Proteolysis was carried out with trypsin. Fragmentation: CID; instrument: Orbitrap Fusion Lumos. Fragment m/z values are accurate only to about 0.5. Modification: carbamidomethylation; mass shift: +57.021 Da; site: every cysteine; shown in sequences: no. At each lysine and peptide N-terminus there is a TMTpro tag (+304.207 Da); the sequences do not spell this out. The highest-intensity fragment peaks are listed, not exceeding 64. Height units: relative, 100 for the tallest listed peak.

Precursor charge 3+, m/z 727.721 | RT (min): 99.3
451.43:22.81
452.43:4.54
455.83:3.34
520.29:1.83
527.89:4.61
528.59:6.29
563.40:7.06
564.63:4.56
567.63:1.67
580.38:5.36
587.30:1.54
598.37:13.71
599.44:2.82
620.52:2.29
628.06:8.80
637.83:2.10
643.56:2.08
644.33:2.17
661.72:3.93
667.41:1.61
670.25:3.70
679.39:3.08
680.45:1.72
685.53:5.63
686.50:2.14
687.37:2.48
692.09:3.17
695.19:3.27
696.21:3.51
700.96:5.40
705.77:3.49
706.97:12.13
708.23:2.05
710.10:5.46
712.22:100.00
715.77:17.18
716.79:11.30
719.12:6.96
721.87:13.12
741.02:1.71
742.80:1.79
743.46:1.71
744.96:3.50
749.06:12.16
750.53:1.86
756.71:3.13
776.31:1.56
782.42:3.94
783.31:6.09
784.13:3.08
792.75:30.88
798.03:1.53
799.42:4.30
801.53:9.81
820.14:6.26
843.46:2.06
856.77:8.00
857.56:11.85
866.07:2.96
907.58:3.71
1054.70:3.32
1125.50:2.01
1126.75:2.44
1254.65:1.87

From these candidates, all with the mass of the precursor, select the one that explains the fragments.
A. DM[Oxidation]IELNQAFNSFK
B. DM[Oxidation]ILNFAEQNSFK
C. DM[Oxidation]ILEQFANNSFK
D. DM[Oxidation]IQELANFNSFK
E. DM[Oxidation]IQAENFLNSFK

(B)

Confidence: secure, 99%
Fragment assignments: 451.43 y1 | 452.43 y1 isotope | 527.89 b6++ | 563.40 b7++ | 598.37 y2 | 599.44 y2 isotope | 628.06 b8++ | 685.53 y3 | 686.50 y3 isotope | 692.09 b9++ | 695.19 y9++ | 721.87 prec-H2O+++ | 749.06 b10++ | 792.75 b11++ | 866.07 b12++ | 907.58 b5 | 1054.70 b6 | 1254.65 b8